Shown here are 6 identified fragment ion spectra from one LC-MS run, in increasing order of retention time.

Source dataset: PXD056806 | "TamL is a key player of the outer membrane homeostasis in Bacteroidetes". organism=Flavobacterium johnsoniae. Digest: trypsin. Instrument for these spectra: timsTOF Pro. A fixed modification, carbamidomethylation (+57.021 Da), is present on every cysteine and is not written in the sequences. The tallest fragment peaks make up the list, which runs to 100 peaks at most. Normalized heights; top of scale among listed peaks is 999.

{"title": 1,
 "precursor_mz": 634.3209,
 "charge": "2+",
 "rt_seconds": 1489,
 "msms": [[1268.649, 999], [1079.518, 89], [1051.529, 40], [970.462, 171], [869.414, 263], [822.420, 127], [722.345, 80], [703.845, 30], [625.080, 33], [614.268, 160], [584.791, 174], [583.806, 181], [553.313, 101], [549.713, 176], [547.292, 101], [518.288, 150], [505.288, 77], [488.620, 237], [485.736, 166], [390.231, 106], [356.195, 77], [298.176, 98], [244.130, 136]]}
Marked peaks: 869.414: y7, 583.806: y10 2+, 970.462: y8, 485.736: y8 2+, 390.231: y3, 298.176: b3, 722.345: y6, 1051.529: y9-H2O
Proposed peptides: {"TPVTFSNMDKK": 0.99}

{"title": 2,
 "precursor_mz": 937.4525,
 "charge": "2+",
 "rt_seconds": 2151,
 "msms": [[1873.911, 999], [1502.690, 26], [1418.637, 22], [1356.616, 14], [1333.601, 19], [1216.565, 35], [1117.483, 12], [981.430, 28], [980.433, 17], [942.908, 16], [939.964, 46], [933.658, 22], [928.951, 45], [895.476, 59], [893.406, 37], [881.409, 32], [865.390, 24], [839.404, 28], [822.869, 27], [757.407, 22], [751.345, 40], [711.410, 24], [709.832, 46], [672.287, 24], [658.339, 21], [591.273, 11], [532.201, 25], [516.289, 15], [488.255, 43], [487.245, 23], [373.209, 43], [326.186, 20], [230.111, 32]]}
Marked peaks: 928.951: prec-NH3 2+, 373.209: y3, 751.345: b14 2+, 893.406: y8, 1216.565: y11, 487.245: y4, 757.407: b7, 1418.637: y13, 658.339: b6, 980.433: y9, 1117.483: y10
Proposed peptides: {"ITQISDVHSGSFDNPEK": 0.90}

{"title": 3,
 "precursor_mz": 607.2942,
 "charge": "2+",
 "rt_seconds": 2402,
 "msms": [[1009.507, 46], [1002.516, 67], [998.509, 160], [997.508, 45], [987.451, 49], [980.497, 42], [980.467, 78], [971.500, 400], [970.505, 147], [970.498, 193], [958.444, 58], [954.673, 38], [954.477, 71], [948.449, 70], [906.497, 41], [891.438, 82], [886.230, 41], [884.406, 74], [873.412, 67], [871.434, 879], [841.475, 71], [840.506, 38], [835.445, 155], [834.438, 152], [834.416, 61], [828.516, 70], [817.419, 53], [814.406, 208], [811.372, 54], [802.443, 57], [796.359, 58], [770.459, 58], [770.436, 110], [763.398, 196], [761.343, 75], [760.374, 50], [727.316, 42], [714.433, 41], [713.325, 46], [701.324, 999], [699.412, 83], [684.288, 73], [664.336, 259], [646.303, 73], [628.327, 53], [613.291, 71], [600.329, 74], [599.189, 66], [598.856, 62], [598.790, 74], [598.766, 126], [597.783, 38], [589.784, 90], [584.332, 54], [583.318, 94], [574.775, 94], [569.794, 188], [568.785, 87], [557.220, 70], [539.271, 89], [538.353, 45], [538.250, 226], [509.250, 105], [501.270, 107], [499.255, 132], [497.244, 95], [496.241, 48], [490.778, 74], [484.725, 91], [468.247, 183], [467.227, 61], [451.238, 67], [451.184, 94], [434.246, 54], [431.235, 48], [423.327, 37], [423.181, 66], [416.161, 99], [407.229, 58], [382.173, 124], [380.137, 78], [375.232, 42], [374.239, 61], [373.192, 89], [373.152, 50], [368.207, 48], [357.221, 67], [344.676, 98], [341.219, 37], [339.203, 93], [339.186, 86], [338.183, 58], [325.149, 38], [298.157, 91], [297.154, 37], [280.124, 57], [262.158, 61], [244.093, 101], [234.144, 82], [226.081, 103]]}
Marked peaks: 701.324: y5, 871.434: y7, 814.406: y6, 970.498: y8, 382.173: b4-H2O, 226.081: b2-H2O, 244.093: b2, 598.790: prec-NH3 2+, 684.288: y5-NH3, 467.227: y3, 338.183: y2, 496.241: b5-NH3, 325.149: b3-H2O
Proposed peptides: {"ENVGIYAEYR": 0.99}
Probable second peptide in the scan: SEYAVQLM(ox)EK [z=2] - 451.184: b4, 664.336: y5, 763.398: y6, 834.438: y7, 997.508: y8

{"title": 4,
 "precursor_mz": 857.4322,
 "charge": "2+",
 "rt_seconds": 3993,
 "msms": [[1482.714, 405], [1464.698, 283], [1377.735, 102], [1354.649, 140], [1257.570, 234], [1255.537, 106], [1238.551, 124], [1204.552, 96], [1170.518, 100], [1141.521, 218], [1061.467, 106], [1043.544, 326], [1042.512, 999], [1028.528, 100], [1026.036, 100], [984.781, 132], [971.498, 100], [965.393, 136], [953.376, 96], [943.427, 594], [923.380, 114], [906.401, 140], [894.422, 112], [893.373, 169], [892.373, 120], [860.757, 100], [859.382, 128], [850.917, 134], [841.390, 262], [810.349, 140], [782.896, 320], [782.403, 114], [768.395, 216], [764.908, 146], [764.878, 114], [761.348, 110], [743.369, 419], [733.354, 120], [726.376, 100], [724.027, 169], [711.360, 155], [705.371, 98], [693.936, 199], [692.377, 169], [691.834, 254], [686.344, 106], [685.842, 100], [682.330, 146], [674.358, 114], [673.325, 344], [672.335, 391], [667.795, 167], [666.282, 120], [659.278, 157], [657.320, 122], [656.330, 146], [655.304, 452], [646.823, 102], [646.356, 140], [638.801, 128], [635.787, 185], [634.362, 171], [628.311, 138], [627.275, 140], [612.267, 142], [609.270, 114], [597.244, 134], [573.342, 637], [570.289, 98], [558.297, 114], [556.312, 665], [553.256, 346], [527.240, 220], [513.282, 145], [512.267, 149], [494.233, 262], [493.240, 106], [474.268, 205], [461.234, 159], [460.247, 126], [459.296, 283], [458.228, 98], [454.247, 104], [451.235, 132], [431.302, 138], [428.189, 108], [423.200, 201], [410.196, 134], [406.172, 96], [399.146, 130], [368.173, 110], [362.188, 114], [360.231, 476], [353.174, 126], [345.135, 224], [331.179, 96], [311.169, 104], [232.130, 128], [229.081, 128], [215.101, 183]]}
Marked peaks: 1042.512: b10, 556.312: b5-NH3, 573.342: b5, 360.231: b3, 655.304: y7-NH3, 743.369: y8, 1482.714: b15, 672.335: y7, 459.296: b4, 1464.698: b15-H2O, 1141.521: y12, 768.395: b7-NH3, 215.101: y2-NH3, 461.234: y5, 1354.649: y14, 431.302: a4, 232.130: y2, 1238.551: y13-NH3, 1255.537: y13, 971.498: b9
Proposed peptides: {"LVFVNPDADAPNGATVN": 0.90}

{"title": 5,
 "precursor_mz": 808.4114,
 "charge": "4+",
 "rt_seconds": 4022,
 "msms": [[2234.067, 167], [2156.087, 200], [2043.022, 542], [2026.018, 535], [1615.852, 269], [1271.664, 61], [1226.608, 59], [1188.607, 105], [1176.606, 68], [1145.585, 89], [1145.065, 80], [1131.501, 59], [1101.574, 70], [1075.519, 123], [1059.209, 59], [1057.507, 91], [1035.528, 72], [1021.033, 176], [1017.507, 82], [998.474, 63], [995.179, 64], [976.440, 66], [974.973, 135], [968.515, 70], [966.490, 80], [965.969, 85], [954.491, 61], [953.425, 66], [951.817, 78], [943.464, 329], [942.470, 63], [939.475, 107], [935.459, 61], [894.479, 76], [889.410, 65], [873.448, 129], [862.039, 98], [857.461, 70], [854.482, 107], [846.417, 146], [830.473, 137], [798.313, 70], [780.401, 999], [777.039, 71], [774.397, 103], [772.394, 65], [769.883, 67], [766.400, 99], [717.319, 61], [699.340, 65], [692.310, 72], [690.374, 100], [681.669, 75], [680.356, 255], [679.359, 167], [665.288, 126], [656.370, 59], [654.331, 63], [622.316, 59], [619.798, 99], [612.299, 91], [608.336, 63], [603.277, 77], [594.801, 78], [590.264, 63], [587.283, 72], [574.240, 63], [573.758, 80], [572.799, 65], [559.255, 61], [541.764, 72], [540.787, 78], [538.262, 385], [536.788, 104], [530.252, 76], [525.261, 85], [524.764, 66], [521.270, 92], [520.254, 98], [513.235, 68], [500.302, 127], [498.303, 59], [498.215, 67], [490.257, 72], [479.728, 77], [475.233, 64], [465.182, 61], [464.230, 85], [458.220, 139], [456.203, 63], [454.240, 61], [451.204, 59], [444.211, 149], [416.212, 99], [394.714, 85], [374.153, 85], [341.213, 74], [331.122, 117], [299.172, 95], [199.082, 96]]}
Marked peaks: 780.401: y6, 2043.022: y18, 2026.018: y18-NH3, 538.262: b9 2+, 943.464: y7, 2156.087: y19, 679.359: y5, 1075.519: b9, 1188.607: b10, 520.254: y8-H2O 2+, 299.172: int(GAGL), 1057.507: y8, 594.801: b10 2+, 479.728: b8-H2O 2+, 681.669: y18 3+, 976.440: b8
Proposed peptides: {"FTNQDNKQVLPAYKEVGAGLNYTYNNLR": 0.90}

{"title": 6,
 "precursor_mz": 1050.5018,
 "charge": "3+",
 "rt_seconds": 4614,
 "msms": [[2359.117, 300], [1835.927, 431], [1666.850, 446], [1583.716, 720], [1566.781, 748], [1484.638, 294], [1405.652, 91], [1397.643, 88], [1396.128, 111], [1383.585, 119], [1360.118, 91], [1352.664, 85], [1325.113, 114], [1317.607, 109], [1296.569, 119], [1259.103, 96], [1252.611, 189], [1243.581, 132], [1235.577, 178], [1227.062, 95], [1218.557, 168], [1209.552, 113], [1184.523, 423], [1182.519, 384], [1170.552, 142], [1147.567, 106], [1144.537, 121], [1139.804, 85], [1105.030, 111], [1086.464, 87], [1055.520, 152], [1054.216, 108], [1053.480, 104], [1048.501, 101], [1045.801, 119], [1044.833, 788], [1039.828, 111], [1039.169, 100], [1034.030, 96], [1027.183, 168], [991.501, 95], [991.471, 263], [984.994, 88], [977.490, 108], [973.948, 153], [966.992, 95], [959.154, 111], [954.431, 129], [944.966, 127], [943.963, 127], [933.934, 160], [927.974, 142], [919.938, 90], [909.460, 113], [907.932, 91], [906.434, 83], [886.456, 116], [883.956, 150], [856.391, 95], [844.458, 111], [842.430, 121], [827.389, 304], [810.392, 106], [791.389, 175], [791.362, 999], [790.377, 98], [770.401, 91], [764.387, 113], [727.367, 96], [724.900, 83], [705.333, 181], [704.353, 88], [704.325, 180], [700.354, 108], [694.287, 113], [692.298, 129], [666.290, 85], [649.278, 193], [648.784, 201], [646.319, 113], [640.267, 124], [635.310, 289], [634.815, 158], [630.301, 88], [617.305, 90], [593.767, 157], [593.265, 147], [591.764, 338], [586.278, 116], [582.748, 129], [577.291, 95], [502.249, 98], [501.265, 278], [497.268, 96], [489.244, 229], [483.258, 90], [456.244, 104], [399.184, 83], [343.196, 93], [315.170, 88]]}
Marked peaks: 791.362: y8, 1044.833: prec-NH3 3+, 1566.781: b15, 1583.716: y15, 1835.927: b18-H2O, 1182.519: y11, 591.764: y11 2+, 827.389: b8, 2359.117: b22, 1484.638: y14, 501.265: b6, 489.244: y5, 648.784: y12 2+, 704.325: y7, 1055.520: b10, 1243.581: y23 2+, 582.748: y11-H2O 2+, 692.298: y13 2+, 954.431: y9, 640.267: y12-NH3 2+, 1296.569: y12, 1383.585: y13, 1325.113: y24 2+, 646.319: b7-H2O, 694.287: int(PMYSSQ), 343.196: b4, 1360.118: y25-NH3 2+, 483.258: b6-H2O, 617.305: y6
Proposed peptides: {"VTAAASYYDINVANLVTSNPMYSSQGGEAR": 0.99}